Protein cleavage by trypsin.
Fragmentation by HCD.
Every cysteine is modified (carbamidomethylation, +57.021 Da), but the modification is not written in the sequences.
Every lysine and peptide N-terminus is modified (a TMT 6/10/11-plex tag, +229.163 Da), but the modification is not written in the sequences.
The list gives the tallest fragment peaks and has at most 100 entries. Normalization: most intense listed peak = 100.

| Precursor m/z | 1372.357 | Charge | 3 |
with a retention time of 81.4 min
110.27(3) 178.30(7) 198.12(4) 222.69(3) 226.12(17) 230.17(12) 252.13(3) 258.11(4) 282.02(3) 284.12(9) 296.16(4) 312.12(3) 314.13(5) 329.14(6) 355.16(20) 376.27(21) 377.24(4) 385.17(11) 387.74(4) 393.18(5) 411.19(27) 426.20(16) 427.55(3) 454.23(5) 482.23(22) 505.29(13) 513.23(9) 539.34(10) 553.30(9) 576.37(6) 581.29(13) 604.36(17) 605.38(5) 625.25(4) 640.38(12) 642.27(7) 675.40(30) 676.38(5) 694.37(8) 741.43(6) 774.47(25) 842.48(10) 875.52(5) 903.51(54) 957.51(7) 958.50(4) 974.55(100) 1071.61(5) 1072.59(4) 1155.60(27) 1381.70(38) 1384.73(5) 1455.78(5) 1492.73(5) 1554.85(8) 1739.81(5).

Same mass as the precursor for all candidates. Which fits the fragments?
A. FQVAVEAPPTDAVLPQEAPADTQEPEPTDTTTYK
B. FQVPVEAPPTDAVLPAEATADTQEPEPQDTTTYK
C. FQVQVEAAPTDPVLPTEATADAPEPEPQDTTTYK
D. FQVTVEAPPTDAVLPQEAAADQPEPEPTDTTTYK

Answer: A
Match counts for b and y ions: 19 for A, 9 for B, 9 for C and 11 for D.

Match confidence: confident, 99%
Matched peaks: 974.55 = b(7), 903.51 = b(6), 1381.70 = y(10), 675.40 = b(4), 411.19 = int(PPTD), 1155.60 = y(8), 774.47 = b(5), 482.23 = int(PPTDA), 376.27 = y(1), 355.16 = int(PQE), 604.36 = b(3), 226.12 = int(PQ), 426.20 = int(PQEA), 505.29 = b(2), 581.29 = int(PPTDAV), 230.17 = cleaved tag, 640.38 = y(3), 385.17 = int(PTDA), 842.48 = y(5), 539.34 = y(2), 284.12 = int(PAD), 513.23 = int(PADTQ), 1554.85 = b(13), 957.51 = y(6), 642.27 = int(PADTQE), 576.37 = a(3), 329.14 = int(QEA), 741.43 = y(4), 1384.73 = b(11), 314.13 = int(PTD), 1071.61 = b(8), 1455.78 = b(12), 1492.73 = y(11)-H2O, 875.52 = a(6), 296.16 = int(PPT), 377.24 = b(1), 258.11 = int(QE), 198.12 = int(PQ-CO)